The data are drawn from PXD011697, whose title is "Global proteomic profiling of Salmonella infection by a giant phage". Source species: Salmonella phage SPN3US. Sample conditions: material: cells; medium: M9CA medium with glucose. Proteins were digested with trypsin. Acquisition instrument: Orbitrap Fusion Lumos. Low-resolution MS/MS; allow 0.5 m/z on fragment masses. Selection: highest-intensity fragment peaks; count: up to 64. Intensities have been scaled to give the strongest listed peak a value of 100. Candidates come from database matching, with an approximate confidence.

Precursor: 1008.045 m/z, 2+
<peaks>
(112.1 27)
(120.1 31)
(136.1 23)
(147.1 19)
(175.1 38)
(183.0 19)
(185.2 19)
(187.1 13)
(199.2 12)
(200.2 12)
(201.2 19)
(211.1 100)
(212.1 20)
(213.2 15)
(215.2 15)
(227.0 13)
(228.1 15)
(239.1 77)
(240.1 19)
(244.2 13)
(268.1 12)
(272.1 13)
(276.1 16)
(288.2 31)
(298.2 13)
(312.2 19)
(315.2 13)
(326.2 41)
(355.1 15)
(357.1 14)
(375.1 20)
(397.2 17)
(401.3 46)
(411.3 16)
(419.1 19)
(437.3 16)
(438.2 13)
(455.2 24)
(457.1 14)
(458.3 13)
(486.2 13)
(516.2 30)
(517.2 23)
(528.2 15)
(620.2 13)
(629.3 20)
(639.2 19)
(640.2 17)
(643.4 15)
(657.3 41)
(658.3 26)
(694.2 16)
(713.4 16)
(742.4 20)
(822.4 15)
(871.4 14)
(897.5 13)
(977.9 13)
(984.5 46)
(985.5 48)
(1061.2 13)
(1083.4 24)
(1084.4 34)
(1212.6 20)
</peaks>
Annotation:
ion	m/z
y1 +R	175.1
y2 +L	288.2
y3 +I	401.3
y4 +D	516.2
y6 +LL	742.4
y8 +NQ	984.5
y9 +V	1083.4
b2 +[Delta:H(2)C(2)]-VL	239.1
b3 +S	326.2
b4 +E	455.2
b6 +SD	657.3
b4-H2O	437.3
b6-H2O	639.2
a2	211.1
a3	298.2
y5 or a6	629.3
Imm-F	120.1
Peptide: [Delta:H(2)C(2)]-VLSESDFQVNQLLDILR (90%)
PTMs: an acetaldehyde adduct on the N-terminus
Theoretical neutral mass: 2014.0735 Da
Matched intensity: 43%
Bond coverage: 11 of 16
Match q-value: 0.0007
Order taken from the database: V1-L2, S5-D6, F7-Q8, N10-Q11